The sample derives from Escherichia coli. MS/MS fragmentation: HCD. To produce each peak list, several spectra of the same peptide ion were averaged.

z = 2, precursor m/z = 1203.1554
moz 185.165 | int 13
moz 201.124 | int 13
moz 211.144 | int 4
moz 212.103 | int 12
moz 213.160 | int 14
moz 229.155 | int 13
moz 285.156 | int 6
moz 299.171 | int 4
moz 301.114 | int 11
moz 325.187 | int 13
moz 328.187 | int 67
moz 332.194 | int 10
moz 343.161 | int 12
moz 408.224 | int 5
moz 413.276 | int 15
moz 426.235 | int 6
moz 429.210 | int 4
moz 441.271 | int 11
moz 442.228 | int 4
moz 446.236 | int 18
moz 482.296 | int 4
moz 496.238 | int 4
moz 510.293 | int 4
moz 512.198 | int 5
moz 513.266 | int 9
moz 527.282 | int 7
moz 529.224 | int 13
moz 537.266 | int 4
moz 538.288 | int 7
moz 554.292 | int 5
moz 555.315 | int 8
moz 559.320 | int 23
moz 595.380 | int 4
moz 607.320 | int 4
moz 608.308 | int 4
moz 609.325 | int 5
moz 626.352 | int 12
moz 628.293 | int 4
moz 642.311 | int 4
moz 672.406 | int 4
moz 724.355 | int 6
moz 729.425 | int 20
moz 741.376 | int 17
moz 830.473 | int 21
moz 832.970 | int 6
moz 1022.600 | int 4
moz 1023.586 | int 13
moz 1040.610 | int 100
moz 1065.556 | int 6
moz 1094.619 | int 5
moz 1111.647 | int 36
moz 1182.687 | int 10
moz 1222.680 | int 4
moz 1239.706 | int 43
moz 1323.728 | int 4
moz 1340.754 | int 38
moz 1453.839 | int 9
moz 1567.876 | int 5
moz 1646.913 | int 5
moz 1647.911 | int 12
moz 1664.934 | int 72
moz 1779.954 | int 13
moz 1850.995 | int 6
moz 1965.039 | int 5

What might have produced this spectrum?
- VIDINADPNLTGAAPLTGILNGQK: 0.99

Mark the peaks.
332.194 is y3, 446.236 is y4, 559.320 is y5, 672.406 is y6, 729.425 is y7, 830.473 is y8, 1040.610 is y10, 1111.647 is y11, 1182.687 is y12, 1239.706 is y13, 1340.754 is y14, 1453.839 is y15, 1567.876 is y16, 1664.934 is y17, 832.970 is y17++, 1779.954 is y18, 1850.995 is y19, 1965.039 is y20, 213.160 is b2, 328.187 is b3, 441.271 is b4, 555.315 is b5, 626.352 is b6, 741.376 is b7, 1065.556 is b10, 429.210 is y4-NH3, 1022.600 is y10-H2O, 1023.586 is y10-NH3, 1094.619 is y11-NH3, 1222.680 is y13-NH3, 1323.728 is y14-NH3, 1646.913 is y17-H2O, 1647.911 is y17-NH3, 538.288 is b5-NH3, 609.325 is b6-NH3, 724.355 is b7-NH3, 185.165 is a2, 413.276 is a4, 211.144 is int PL, 212.103 is int PN, 285.156 is int LNG, 299.171 is int INA, 301.114 is int NAD, 325.187 is int PNL, 343.161 is int DIN, 426.235 is int PNLT, 482.296 is int PLTGI, 554.292 is int PNLTGA, 595.380 is int PLTGIL

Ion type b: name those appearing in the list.
b2, b3, b4, b5, b6, b7 and b10.

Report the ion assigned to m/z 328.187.
m/z 328.187 = b3; the first 3 residues (VID), charge 1+.

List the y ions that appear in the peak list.
y3, y4, y5, y6, y7, y8, y10, y11, y12, y13, y14, y15, y16, y17, y18, y19 and y20.

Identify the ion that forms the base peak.
The ion at m/z 1040.610 is y10, corresponding to the last 10 residues (PLTGILNGQK), charge 1+.